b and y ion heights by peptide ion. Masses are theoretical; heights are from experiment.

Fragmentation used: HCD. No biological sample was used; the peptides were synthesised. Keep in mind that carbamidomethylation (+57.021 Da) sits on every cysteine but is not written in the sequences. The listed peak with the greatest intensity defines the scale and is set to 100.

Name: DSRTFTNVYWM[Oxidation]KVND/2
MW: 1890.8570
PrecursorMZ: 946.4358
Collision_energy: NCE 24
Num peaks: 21
248.088 2 y2
347.156 3 y3
359.167 2 b3
475.251 15 y4
542.757 2 b9 2+
607.283 4 b5
622.286 10 y5
635.796 5 b10 2+
708.331 3 b6
709.314 5 b11 2+
773.361 8 b12 2+
808.366 10 y6
822.374 8 b7
822.896 100 b13 2+
879.917 49 b14 2+
888.922 59 y14 2+
921.442 27 b8
971.429 13 y7
1084.506 23 b9
1270.585 13 b10
1417.620 9 b11

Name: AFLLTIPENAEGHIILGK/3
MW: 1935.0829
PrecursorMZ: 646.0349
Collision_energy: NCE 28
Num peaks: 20
204.134 3 y2
219.113 22 b2
317.218 3 y3
332.197 18 b3
430.302 1 y4
445.281 3 b4
526.298 2 y10 2+
546.329 2 b5
590.820 1 y11 2+
639.346 100 y12 2+
695.888 19 y13 2+
737.467 2 y7
746.412 16 y14 2+
802.954 16 y15 2+
859.496 8 y16 2+
866.509 2 y8
937.547 2 y9
1051.589 4 y10
1180.632 1 y11
1277.685 18 y12

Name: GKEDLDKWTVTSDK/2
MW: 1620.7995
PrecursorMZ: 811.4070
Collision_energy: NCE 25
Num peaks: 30
147.113 49 y1
186.124 30 b2
262.140 26 y2
315.166 20 b3
349.172 38 y3
430.193 42 b4
450.219 69 y4
543.277 27 b5
549.288 20 y5
586.801 5 b10 2+
637.325 5 b11 2+
650.336 41 y6
654.328 14 y11 2+
658.304 61 b6
718.849 100 y12 2+
738.354 73 b13 2+
782.896 8 y13 2+
786.399 35 b7
836.415 49 y7
964.510 57 y8
972.479 23 b8
1073.526 14 b9
1079.537 41 y9
1172.595 57 b10
1192.621 31 y10
1273.642 19 b11
1307.648 39 y11
1360.674 11 b12
1436.690 22 y12
1475.701 23 b13

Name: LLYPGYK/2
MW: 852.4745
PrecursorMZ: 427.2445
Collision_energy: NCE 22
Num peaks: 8
227.175 35 b2
310.176 1 y2
314.160 4 y5 2+
367.198 2 y3
390.239 3 b3
464.250 32 y4
627.314 100 y5
740.398 23 y6

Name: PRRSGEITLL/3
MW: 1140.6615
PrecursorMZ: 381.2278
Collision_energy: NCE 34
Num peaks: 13
132.102 59 y1
205.635 1 b3 2+
245.186 5 y2
254.161 3 b2
277.662 3 b5 2+
342.183 100 b6 2+
398.725 27 b7 2+
449.249 55 b8 2+
505.791 7 b9 2+
554.316 2 b5
683.358 4 b6
796.442 3 b7
897.490 2 b8

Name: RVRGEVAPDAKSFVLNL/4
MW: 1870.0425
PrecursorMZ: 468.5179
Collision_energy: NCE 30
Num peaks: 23
132.102 49 y1
246.145 23 y2
299.675 3 b5 2+
349.209 3 b6 2+
384.727 15 b7 2+
393.891 3 b11 3+
422.902 12 b12 3+
433.254 3 b8 2+
469.299 30 b4
471.925 34 b13 3+
490.767 100 b9 2+
504.948 34 b14 3+
526.286 46 b10 2+
542.642 8 b15 3+
552.308 7 y10 2+
580.657 15 b16 3+
590.333 84 b11 2+
633.849 11 b12 2+
707.383 7 b13 2+
730.393 3 y14 2+
756.918 7 b14 2+
768.448 3 b7
813.460 1 b15 2+

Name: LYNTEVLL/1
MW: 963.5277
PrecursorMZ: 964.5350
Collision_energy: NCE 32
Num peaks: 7
245.186 26 y2
277.155 100 b2
391.198 84 b3
492.245 56 b4
621.288 85 b5
720.356 47 b6
833.440 9 b7

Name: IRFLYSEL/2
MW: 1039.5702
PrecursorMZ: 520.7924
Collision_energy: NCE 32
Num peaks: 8
132.102 75 y1
270.192 7 b2
348.177 6 y3
417.261 7 b3
530.345 45 b4
693.408 58 b5
780.440 57 b6
909.483 100 b7

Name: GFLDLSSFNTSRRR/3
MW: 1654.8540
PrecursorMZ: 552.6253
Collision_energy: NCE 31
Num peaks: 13
175.119 25 y1
205.097 24 b2
318.181 7 b3
395.226 1 y6 2+
433.208 7 b4
468.760 2 y7 2+
512.276 13 y8 2+
546.292 6 b5
555.792 53 y9 2+
612.334 49 y10 2+
669.847 100 y11 2+
726.389 60 y12 2+
741.378 1 b13 2+